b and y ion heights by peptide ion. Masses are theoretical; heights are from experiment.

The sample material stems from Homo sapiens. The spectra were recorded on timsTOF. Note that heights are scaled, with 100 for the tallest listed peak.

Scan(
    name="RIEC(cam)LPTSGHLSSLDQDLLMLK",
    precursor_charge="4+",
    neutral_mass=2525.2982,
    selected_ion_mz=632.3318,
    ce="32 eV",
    mass_to_charge=[391.237,399.235,504.321,559.266,632.827,672.350,676.343,719.859,732.432,776.401,927.985,955.457,975.518,1011.999,1014.504,1064.542],
    height=[42,53,62,34,100,87,84,75,49,67,53,35,32,37,52,66],
    label=["y3+","b3+","y4+","b4+","b11++","b5+","b12++","b13++","y6+","b14++","y17++","b17++","y8+","b18++","b9+","y19++"]
)

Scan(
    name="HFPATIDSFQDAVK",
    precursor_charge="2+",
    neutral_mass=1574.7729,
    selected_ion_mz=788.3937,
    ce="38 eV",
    mass_to_charge=[246.181,285.135,317.218,453.224,554.272,560.304,667.356,782.383,909.431,1022.515,1123.563,1194.600,1291.653,1330.606,1429.675,1438.721],
    height=[100,72,45,92,55,45,48,79,57,74,27,43,93,50,31,21],
    label=["y2+","b2+","y3+","b4+","b5+","y5+","b6+","b7+","y8+","y9+","y10+","y11+","y12+","b12+","b13+","y13+"]
)

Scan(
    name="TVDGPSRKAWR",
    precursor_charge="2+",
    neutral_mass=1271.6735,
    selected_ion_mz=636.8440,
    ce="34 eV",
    mass_to_charge=[316.150,361.198,373.172,470.225,557.257,713.358,716.431,803.464,841.453,900.516,912.490,957.538,1072.565,1098.569],
    height=[53,46,46,9,20,25,35,43,9,100,21,37,9,8],
    label=["b3+","y2+","b4+","b5+","b6+","b7+","y5+","y6+","b8+","y7+","b9+","y8+","y9+","b10+"]
)

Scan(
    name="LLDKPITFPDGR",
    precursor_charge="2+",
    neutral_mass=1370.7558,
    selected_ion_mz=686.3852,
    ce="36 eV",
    mass_to_charge=[342.202,444.220,591.289,805.420,928.550,1145.595],
    height=[100,43,29,19,35,68],
    label=["b3+","y4+","y5+","y7+","b8+","y10+"]
)

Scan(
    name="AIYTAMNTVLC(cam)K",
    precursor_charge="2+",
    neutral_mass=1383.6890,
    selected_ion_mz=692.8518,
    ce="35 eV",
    mass_to_charge=[307.143,348.192,420.228,449.239,519.296,520.277,620.344,734.387,865.427,866.408,936.464,1037.512,1200.575],
    height=[60,54,54,69,34,48,73,28,56,60,100,87,41],
    label=["y2+","b3+","y3+","b4+","y4+","b5+","y5+","y6+","y7+","b8+","y8+","y9+","y10+"]
)

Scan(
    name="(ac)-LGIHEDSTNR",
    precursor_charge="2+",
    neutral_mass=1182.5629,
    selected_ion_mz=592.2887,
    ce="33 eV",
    mass_to_charge=[326.207,390.210,463.266,477.242,592.269,592.309,707.336,721.311,794.368,858.370,971.454,1028.476],
    height=[32,23,18,51,100,39,50,68,19,58,19,48],
    label=["b3+","y3+","b4+","y4+","y5+","b5+","b6+","y6+","b7+","y7+","y8+","y9+"]
)